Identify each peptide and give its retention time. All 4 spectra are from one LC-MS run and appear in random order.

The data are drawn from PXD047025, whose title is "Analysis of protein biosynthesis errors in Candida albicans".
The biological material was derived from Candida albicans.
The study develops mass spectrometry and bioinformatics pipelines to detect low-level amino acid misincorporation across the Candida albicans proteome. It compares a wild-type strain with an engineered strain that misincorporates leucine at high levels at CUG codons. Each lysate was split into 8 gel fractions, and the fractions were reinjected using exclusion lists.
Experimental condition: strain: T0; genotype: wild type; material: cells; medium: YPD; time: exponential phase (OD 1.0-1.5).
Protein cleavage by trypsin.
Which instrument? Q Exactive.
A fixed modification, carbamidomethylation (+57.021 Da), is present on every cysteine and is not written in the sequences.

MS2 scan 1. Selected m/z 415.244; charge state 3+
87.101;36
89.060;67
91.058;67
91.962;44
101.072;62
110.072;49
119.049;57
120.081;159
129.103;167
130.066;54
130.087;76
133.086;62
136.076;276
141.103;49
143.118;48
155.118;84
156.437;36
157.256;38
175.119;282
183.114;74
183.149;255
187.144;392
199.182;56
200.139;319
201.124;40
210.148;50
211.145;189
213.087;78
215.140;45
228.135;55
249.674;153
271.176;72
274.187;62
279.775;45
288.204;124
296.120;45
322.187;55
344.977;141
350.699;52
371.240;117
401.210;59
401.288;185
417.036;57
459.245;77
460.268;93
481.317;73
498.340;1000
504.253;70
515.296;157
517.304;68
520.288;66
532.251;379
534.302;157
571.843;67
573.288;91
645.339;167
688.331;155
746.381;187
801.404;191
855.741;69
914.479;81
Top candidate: TIRYPDPLIR (confidence 0.99)
Fragment ions: 175.119 y1; 288.204 y2; 401.288 y3; 498.340 y4; 249.674 y4++; 515.296 y8++; 571.843 y9++; 215.140 b2; 371.240 b3; 534.302 b4; 746.381 b6; 271.176 y2-NH3; 481.317 y4-NH3; 187.144 a2; 183.149 int PL-CO; 211.145 int PL; 213.087 int PD; 532.251 int RYPD; 136.076 Y immonium
Elution time: 47.8 minutes

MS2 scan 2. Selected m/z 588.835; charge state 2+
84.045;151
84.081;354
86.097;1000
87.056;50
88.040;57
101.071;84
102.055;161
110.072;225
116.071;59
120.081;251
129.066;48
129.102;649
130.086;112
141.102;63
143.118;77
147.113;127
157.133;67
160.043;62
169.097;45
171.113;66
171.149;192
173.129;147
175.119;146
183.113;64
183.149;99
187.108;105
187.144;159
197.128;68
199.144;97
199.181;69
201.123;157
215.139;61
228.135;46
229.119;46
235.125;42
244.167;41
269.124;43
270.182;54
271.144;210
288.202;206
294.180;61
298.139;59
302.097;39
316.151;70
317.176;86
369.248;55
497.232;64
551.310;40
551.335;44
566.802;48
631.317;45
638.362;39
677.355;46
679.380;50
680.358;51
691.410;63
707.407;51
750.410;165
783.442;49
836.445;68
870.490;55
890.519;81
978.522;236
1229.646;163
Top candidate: VVAAEGVGSLFK (confidence 0.99)
Fragment ions: 147.113 y1; 294.180 y2; 551.310 y5; 707.407 y7; 836.445 y8; 978.522 y10; 199.144 b2; 270.182 b3; 129.102 y1-H2O; 130.086 y1-NH3; 171.149 a2; 84.045 E-H2O immonium; 84.081 K-NH3 immonium; 86.097 L/I immonium; 102.055 E immonium; 120.081 F immonium
Elution time: 52.5 minutes

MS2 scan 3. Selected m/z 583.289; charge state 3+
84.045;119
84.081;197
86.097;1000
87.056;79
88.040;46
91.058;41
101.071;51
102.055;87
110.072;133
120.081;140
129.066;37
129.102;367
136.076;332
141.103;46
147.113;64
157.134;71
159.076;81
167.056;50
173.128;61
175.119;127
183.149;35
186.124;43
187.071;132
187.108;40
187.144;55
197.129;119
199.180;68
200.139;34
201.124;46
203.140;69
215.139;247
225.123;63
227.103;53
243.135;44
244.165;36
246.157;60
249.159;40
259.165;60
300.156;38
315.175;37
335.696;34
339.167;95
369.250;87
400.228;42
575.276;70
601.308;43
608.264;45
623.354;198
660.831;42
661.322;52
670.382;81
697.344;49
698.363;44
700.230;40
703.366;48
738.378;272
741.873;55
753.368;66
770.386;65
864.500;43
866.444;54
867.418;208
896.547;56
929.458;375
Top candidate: ELNAYIDPEKAEEAR (confidence 0.99)
Fragment ions: 175.119 y1; 246.157 y2; 575.276 y5; 703.366 y6; 929.458 y8; 660.831 y11++; 753.368 y13++; 243.135 b2; 225.123 b2-H2O; 339.167 b3-H2O; 102.055 a1; 215.139 a2; 200.139 int KA; 227.103 int PE; 84.045 E-H2O immonium; 84.081 K-NH3 immonium; 86.097 L/I immonium; 87.056 N immonium; 88.040 D immonium; 136.076 Y immonium
Elution time: 40.2 minutes

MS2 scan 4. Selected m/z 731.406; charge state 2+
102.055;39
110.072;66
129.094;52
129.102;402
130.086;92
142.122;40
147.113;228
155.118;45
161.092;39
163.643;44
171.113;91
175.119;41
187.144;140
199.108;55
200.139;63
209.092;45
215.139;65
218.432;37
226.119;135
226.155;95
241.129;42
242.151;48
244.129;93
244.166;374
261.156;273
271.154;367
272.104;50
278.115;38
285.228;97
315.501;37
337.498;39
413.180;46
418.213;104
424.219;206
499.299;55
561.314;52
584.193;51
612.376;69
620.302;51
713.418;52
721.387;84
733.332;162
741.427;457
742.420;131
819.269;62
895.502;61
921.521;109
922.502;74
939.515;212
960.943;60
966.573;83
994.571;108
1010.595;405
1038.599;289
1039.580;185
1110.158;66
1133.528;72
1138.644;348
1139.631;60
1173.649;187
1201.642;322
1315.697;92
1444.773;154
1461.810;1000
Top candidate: TRIQLEPTVYNK (confidence 0.99)
Fragment ions: 147.113 y1; 261.156 y2; 424.219 y3; 721.387 y6; 499.299 b4; 612.376 b5; 741.427 b6; 939.515 b8; 1038.599 b9; 1201.642 b10; 1315.697 b11; 129.102 y1-H2O; 130.086 y1-NH3; 244.129 y2-NH3; 241.129 b2-NH3; 921.521 b8-H2O; 922.502 b8-NH3; 1010.595 a9; 1461.810 prec; 102.055 E immonium
Elution time: 32.1 minutes